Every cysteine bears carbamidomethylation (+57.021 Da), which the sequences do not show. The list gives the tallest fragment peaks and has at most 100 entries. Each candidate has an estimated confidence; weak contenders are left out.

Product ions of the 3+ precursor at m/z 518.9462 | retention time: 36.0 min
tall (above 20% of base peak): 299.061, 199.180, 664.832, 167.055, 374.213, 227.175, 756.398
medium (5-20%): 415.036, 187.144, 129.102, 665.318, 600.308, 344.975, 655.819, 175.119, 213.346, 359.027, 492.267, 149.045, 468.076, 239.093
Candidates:
- LIESEARPVADAAGR [90%]
Modifications: none
Molecular formula: C65H111N21O23
Mass error: +0.4 ppm
Bond coverage: 6 of 14
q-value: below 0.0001
Observed mass: 1553.817 Da
Stretches of unproven order: S4-E5, A6-R7, P8-D11, A12-G14
Peak labels:
mz,ion
175.12,y1
374.21,y4
756.40,y8
492.27,y10++
600.31,y12++
664.83,y13++
227.18,b2
655.82,y13-H2O++
199.18,a2

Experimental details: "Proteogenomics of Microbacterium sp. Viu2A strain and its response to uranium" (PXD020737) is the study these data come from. The sample was prepared from Microbacterium sp. Sample conditions: strain: Viu2A. Protease: trypsin. MS used: Q Exactive HF.